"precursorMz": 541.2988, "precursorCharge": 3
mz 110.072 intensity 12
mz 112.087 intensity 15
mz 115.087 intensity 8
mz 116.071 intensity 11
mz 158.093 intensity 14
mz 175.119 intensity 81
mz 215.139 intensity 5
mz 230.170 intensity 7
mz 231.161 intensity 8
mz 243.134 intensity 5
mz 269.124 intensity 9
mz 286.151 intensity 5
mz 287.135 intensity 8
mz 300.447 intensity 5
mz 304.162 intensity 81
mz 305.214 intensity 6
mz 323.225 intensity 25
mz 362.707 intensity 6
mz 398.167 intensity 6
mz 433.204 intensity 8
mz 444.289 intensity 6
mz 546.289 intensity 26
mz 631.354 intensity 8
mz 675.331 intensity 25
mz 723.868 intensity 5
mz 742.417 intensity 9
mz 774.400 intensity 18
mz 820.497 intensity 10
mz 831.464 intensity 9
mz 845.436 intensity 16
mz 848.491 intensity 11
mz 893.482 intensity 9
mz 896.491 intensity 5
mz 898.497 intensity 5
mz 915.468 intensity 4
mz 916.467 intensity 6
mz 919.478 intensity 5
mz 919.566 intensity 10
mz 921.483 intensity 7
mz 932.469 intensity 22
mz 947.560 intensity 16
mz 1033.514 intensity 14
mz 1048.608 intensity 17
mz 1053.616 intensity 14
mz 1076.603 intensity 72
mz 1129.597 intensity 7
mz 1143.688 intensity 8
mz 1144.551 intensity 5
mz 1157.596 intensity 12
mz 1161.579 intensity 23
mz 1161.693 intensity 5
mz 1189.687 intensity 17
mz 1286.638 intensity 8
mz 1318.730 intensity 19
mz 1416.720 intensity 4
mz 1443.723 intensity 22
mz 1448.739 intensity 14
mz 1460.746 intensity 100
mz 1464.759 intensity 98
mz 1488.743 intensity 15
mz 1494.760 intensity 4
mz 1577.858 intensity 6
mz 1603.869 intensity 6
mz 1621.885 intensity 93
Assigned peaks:
y1 +R: 175.119
y2 +E: 304.162
y3 +E: 433.204
y4 +L: 546.289
y5 +E: 675.331
y6 +V: 774.400
y7 +A: 845.436
y8 +S: 932.469
y9 +T: 1033.514
y10 +Q: 1161.579
b1^2 +(+304.21)-R: 231.161
b5: 848.491
b6 +V: 947.560
b7 +E: 1076.603
b8 +L: 1189.687
b9 +E: 1318.730
y1-NH3: 158.093
y2-H2O: 286.151
y2-NH3: 287.135
y10-NH3: 1144.551
b5-NH3: 831.464
a5: 820.497
a6: 919.566
a7: 1048.608
a8: 1161.693
precursor: 1621.885
internal EL-CO: 215.139
internal EL: 243.134
R-NH3 immonium: 112.087
whole tag: 305.214
Likeliest peptide: (+304.21)-RQTSAVELEER, 99%
Modified residues: a TMTpro tag on the N-terminus; Elemental formula: C61[13C]7H117N19[15N]2O24; Theoretical neutral mass: 1620.8756 Da; Precursor error: -0.6 ppm; Intensity explained: 58%; Backbone bonds with an ion: 10 of 10; Protein match: Myomesin-3 (MYOM3, Q5VTT5); Protein positions: 87-97; Precursor neutral mass: 1620.875 Da

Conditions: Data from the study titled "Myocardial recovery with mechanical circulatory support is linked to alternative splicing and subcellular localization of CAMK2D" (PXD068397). Sample from Homo sapiens. Digestion protease: trypsin. Instrument of acquisition: Q Exactive HF-X. These are deconvoluted peaks, so an ion of higher charge, the precursor included, can appear at its 1+ m/z.